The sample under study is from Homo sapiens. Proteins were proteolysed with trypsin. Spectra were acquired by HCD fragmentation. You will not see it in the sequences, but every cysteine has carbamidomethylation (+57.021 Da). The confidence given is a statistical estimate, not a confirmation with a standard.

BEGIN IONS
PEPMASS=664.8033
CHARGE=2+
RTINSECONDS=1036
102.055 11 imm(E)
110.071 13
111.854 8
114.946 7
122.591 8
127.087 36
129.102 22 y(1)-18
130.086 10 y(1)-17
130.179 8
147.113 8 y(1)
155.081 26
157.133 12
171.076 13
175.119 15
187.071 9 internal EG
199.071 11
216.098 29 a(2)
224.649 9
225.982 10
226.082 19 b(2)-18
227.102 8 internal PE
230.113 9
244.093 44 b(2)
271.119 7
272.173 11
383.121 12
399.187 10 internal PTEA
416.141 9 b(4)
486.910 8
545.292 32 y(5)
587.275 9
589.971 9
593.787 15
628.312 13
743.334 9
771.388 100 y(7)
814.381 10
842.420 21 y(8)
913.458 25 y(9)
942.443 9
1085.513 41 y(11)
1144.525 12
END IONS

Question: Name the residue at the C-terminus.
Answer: Lysine, symbol K.

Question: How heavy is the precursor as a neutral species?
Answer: Using (m/z − 1.00728) × 2, the mass is 1327.592 Da.

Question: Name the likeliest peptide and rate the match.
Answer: NEGDAAPEPTEAK
Match confidence: 0.99

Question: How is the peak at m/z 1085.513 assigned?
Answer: The peak at m/z 1085.513 is assigned to y(11), which represents the last 11 residues (GDAAPEPTEAK), charge 1+.